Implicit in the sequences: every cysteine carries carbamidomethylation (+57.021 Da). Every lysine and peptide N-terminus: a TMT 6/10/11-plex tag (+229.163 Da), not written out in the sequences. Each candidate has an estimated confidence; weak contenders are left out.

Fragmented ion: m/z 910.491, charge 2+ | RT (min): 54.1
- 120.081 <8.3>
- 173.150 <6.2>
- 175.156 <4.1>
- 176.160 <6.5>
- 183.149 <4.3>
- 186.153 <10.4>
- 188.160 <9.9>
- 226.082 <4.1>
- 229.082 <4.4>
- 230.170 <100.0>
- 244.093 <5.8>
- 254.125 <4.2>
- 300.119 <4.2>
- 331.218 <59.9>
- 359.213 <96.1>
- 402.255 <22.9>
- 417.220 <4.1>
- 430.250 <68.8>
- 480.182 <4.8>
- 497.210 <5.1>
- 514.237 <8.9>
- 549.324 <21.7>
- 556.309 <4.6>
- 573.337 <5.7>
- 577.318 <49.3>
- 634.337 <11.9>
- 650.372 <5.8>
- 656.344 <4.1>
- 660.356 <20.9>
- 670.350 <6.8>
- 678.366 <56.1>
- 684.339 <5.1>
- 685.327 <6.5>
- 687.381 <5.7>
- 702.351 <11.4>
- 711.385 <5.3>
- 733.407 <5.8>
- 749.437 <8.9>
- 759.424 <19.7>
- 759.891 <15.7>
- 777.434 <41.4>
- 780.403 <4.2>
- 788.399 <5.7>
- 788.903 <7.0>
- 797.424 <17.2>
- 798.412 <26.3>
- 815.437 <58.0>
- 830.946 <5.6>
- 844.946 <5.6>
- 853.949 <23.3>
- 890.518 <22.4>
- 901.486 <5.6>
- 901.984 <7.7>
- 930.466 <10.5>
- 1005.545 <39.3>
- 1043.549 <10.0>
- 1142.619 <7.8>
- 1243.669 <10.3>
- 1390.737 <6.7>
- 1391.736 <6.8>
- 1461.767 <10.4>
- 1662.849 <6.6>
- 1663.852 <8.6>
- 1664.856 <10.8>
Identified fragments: intact tag at 230.170, b1 at 359.213, b2 at 430.250, a1 at 331.218, y7 at 815.437, b4 at 678.366, b3 at 577.318, b5 at 777.434, b7 at 1005.545, y7-NH3 at 798.412, a2 at 402.255, b6 at 890.518, a3 at 549.324, b4-H2O at 660.356, b5-H2O at 759.424, y7-H2O at 797.424, b11++ at 759.891, y8 at 930.466, y13 at 1461.767, y11 at 1243.669, y9 at 1043.549, internal DQNR at 514.237, a5 at 749.437, immonium F at 120.081, y10 at 1142.619, parent-NH3++ at 901.984, b12++ isotope at 788.903, y6-NH3 at 670.350, y12 isotope at 1391.736, y12 at 1390.737, internal DQ at 244.093, a4 at 650.372, y6 at 687.381, b12++ at 788.399, y5 at 573.337, b13++ at 844.946, parent-H2O++ at 901.486, y5-NH3 at 556.309
Peptide: EAFTVIDQNRDGII
Assignment confidence: 0.99
Mods: only the fixed ones
Calculated monoisotopic mass: 1818.9679 Da
Backbone bonds with an ion: 12 of 13
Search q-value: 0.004
Observed mass: 1818.967 Da
Cleavage: one end was not made by the enzyme

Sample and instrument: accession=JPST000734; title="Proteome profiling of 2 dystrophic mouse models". Derived from Mus musculus. The sample: strain: C57BL/6 background; material: tibialis anterior muscle; health: mixed: healthy and Duchenne muscular dystrophy models; time: 16 weeks of age; multiplexed genotypes: wild type, mdx, mdx52 (3 mice each); fraction: IEF fraction 15. Digestion: trypsin. For these measurements the instrument was Q Exactive and fragmentation was done by HCD.